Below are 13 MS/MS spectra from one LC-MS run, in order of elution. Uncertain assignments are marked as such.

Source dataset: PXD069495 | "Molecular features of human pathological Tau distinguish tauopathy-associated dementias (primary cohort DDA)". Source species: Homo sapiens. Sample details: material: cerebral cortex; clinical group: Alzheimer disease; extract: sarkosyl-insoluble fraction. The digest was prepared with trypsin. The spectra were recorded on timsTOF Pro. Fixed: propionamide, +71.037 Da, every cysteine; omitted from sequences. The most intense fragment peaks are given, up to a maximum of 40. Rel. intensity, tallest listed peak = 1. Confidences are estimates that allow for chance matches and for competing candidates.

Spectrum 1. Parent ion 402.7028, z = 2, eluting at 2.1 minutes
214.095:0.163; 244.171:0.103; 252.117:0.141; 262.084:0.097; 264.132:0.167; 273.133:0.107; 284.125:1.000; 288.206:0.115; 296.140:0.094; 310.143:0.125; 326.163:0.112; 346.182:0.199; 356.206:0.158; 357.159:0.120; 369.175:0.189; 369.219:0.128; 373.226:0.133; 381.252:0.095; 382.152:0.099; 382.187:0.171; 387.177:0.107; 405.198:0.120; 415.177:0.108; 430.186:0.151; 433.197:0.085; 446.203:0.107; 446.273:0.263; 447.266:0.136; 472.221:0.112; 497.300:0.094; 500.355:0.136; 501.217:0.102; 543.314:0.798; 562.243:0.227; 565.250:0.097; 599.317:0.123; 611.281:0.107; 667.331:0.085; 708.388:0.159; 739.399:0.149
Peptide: unidentified
Observed mass: 803.391 Da

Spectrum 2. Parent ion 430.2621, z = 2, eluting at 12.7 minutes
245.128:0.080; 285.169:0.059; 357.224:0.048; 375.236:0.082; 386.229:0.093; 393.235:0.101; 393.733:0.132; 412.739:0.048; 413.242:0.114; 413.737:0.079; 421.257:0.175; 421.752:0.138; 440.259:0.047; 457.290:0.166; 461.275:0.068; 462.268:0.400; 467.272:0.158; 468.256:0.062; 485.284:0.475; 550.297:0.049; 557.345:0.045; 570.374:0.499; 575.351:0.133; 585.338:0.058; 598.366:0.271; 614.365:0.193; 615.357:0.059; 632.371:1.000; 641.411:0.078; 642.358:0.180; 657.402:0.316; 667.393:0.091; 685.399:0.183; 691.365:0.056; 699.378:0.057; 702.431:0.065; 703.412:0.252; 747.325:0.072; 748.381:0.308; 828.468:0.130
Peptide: unknown
Observed mass: 858.510 Da

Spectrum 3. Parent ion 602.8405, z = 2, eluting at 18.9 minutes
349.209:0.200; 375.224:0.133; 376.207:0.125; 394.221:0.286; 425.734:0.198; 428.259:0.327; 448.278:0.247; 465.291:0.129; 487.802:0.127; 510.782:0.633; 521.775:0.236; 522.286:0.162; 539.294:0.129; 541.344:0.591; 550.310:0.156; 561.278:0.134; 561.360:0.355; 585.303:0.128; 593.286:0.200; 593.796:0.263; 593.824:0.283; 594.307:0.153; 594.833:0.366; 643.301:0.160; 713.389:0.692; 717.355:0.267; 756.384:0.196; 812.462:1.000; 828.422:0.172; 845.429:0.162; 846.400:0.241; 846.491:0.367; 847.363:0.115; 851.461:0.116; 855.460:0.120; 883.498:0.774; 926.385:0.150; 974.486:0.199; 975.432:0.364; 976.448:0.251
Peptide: NDKGDIIVTTK at M+1
Confidence in the match: moderate
Observed mass: 1203.666 Da (M+1 peak)
Peak identities:
349.209:0.200 (y3); 375.224:0.133 (none); 376.207:0.125 (none); 394.221:0.286 (none); 425.734:0.198 (none); 428.259:0.327 (none); 448.278:0.247 (y4); 465.291:0.129 (none); 487.802:0.127 (y9^2); 510.782:0.633 (none); 521.775:0.236 (none); 522.286:0.162 (none); 539.294:0.129 (none); 541.344:0.591 (none); 550.310:0.156 (none); 561.278:0.134 (none); 561.360:0.355 (y5); 585.303:0.128 (none); 593.286:0.200 (none); 593.796:0.263 (none); 593.824:0.283 (precursor-NH3^2); 594.307:0.153 (none); 594.833:0.366 (none); 643.301:0.160 (b6); 713.389:0.692 (none); 717.355:0.267 (none); 756.384:0.196 (b7); 812.462:1.000 (none); 828.422:0.172 (none); 845.429:0.162 (none); 846.400:0.241 (none); 846.491:0.367 (y8); 847.363:0.115 (none); 851.461:0.116 (none); 855.460:0.120 (b8); 883.498:0.774 (none); 926.385:0.150 (none); 974.486:0.199 (none); 975.432:0.364 (none); 976.448:0.251 (none)
Probably mixed in: KGHAVGDIPGVR, charge 2, m/z 603.34; its peaks: 394.221 b4 | 428.259 y4 | 541.344 y5 | 550.310 b6 | 713.389 y7 | 812.462 y8 | 883.498 y9

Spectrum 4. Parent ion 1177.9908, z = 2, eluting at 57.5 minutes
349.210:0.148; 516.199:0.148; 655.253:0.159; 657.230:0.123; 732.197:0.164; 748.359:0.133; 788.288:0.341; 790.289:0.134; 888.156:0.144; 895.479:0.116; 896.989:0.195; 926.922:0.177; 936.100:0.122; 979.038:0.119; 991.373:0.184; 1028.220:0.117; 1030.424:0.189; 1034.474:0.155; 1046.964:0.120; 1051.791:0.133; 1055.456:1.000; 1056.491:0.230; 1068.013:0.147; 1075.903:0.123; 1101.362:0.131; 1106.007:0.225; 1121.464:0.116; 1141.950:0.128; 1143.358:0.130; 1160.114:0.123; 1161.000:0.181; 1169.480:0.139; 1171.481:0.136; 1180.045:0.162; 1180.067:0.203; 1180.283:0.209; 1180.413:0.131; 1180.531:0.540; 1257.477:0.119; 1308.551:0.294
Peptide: NMPGDSADLFGDGTTEDGSAANGR
Confidence in the match: low
Observed mass: 2353.967 Da
Peak identities:
349.210:0.148 (none); 516.199:0.148 (none); 655.253:0.159 (b7-H2O); 657.230:0.123 (none); 732.197:0.164 (none); 748.359:0.133 (none); 788.288:0.341 (b8); 790.289:0.134 (none); 888.156:0.144 (none); 895.479:0.116 (none); 896.989:0.195 (none); 926.922:0.177 (none); 936.100:0.122 (none); 979.038:0.119 (none); 991.373:0.184 (none); 1028.220:0.117 (none); 1030.424:0.189 (b10-H2O); 1034.474:0.155 (none); 1046.964:0.120 (none); 1051.791:0.133 (none); 1055.456:1.000 (y22^2); 1056.491:0.230 (none); 1068.013:0.147 (none); 1075.903:0.123 (none); 1101.362:0.131 (none); 1106.007:0.225 (none); 1121.464:0.116 (none); 1141.950:0.128 (none); 1143.358:0.130 (none); 1160.114:0.123 (none); 1161.000:0.181 (none); 1169.480:0.139 (precursor-NH3^2); 1171.481:0.136 (none); 1180.045:0.162 (none); 1180.067:0.203 (none); 1180.283:0.209 (none); 1180.413:0.131 (none); 1180.531:0.540 (none); 1257.477:0.119 (none); 1308.551:0.294 (none)

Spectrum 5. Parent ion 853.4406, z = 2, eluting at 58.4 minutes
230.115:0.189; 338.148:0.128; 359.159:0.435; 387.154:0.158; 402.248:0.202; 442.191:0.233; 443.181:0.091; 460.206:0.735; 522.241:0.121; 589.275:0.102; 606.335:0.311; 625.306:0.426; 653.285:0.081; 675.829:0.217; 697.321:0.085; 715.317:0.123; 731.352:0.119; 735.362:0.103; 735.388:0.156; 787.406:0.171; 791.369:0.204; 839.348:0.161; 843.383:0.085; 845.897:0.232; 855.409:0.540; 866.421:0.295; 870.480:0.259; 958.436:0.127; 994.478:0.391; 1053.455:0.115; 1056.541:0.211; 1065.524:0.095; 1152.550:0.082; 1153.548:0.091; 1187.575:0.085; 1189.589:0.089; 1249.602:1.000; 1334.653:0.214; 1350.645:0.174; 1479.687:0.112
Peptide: none found
Observed mass: 1704.867 Da

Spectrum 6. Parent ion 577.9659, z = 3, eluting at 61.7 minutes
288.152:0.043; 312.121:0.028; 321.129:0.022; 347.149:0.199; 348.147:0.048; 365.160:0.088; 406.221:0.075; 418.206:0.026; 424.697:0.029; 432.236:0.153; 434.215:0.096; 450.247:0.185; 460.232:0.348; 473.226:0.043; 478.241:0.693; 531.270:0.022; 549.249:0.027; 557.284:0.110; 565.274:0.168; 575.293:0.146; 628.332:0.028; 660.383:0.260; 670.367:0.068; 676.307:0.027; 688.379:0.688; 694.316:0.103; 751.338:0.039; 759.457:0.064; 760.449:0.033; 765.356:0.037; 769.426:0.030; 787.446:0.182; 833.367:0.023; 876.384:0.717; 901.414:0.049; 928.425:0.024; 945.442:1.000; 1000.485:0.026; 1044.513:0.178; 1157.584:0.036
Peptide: no peptide assigned
Observed mass: 1730.876 Da

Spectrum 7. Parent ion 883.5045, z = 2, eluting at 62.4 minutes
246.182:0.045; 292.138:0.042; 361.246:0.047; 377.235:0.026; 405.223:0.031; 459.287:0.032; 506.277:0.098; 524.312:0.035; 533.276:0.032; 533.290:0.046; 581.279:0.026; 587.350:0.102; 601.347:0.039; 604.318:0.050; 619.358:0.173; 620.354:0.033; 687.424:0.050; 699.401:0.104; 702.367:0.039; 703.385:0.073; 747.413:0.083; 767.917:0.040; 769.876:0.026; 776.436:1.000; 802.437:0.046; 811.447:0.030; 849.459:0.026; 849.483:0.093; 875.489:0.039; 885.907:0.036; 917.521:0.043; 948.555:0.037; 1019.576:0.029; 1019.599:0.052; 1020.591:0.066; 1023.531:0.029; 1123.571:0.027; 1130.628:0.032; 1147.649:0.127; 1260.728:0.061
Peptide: no confident match
Observed mass: 1764.994 Da

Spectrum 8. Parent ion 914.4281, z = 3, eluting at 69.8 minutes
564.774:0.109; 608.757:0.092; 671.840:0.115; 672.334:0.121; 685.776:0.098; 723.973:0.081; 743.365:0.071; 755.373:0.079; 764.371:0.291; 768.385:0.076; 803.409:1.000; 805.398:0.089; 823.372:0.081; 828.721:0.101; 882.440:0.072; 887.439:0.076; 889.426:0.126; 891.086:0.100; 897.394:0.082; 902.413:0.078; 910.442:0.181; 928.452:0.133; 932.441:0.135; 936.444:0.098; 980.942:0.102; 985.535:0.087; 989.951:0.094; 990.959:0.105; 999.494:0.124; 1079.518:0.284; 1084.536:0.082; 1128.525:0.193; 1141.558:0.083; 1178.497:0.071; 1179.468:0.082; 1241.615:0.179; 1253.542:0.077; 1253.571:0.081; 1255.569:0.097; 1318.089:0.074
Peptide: RSHGTSPGACPPPRSQTPSPPTDSPR
Confidence in the match: low
Observed mass: 2740.262 Da
Peak identities:
564.774:0.109 (none); 608.757:0.092 (none); 671.840:0.115 (none); 672.334:0.121 (y6); 685.776:0.098 (none); 723.973:0.081 (none); 743.365:0.071 (none); 755.373:0.079 (none); 764.371:0.291 (none); 768.385:0.076 (none); 803.409:1.000 (none); 805.398:0.089 (none); 823.372:0.081 (none); 828.721:0.101 (none); 882.440:0.072 (none); 887.439:0.076 (none); 889.426:0.126 (none); 891.086:0.100 (none); 897.394:0.082 (none); 902.413:0.078 (none); 910.442:0.181 (none); 928.452:0.133 (none); 932.441:0.135 (none); 936.444:0.098 (y9-NH3); 980.942:0.102 (none); 985.535:0.087 (none); 989.951:0.094 (none); 990.959:0.105 (none); 999.494:0.124 (none); 1079.518:0.284 (none); 1084.536:0.082 (none); 1128.525:0.193 (none); 1141.558:0.083 (none); 1178.497:0.071 (none); 1179.468:0.082 (none); 1241.615:0.179 (none); 1253.542:0.077 (none); 1253.571:0.081 (none); 1255.569:0.097 (none); 1318.089:0.074 (none)

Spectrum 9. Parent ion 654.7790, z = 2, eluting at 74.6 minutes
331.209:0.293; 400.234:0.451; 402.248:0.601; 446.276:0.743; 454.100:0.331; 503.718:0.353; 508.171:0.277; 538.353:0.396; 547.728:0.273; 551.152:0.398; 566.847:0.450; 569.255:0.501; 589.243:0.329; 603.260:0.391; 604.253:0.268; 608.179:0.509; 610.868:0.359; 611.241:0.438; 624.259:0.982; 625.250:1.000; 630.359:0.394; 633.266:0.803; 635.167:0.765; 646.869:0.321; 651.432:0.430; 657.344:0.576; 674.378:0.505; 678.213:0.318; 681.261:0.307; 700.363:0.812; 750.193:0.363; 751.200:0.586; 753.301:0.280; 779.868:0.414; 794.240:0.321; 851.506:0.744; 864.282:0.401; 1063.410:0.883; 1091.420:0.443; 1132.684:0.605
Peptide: unknown
Observed mass: 1307.543 Da

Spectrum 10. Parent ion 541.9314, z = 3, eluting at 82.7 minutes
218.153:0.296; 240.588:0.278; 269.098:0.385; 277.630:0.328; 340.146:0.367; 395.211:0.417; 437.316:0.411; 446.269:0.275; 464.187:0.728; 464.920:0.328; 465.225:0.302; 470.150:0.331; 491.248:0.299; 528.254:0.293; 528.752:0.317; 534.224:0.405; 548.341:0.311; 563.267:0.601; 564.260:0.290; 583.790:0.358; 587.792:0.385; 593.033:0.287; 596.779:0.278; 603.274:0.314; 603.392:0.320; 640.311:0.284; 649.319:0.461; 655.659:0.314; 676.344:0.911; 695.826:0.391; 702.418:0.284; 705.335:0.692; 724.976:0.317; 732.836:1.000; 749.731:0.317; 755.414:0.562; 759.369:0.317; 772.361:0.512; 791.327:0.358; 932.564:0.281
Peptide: no peptide assigned
Observed mass: 1622.772 Da

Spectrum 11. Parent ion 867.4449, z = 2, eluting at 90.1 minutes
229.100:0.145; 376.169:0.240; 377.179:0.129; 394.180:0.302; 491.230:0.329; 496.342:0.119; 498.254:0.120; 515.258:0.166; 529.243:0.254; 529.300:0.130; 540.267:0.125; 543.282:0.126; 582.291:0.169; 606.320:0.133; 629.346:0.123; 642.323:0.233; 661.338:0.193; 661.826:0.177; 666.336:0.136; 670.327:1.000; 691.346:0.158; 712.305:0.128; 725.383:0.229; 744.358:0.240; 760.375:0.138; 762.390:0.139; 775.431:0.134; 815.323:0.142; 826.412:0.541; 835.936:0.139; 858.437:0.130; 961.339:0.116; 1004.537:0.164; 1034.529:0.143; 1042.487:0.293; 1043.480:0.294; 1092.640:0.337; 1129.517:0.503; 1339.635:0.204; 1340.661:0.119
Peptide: unassigned
Observed mass: 1732.875 Da

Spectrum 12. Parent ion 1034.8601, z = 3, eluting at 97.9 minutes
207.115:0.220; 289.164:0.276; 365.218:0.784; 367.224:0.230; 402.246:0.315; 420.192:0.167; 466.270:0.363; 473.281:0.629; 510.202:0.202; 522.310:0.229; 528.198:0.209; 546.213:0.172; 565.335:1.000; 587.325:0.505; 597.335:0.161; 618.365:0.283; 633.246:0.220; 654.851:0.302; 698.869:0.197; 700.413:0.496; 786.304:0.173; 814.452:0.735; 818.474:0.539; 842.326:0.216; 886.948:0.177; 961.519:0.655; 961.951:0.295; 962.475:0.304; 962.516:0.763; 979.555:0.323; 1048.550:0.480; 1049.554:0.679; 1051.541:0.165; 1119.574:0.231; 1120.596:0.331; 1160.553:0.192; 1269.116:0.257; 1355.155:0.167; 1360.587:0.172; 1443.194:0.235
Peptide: unknown
Observed mass: 3101.558 Da
Seems to contain ions of: TVPPAVPGVTFLSGGQSEEEASFNLNAINR, charge 3, m/z 1034.53; its peaks: 289.164 y2 | 402.246 y3 | 466.270 b5 | 473.281 y4 | 565.335 b6 | 587.325 y5 | 700.413 y6 | 814.452 y7 | 818.474 b9 | 961.519 y8 | 1048.550 y9

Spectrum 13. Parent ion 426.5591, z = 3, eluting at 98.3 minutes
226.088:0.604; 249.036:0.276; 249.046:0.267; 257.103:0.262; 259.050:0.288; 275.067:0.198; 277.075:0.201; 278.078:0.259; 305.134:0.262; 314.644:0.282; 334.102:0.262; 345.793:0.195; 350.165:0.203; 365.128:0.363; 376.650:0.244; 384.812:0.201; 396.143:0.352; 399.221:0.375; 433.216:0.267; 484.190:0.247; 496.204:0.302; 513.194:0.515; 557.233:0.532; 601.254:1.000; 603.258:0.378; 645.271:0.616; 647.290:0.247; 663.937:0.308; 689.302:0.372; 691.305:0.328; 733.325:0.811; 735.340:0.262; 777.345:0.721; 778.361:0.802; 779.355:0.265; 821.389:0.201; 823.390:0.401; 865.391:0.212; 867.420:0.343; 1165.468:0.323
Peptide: unknown
Observed mass: 1276.655 Da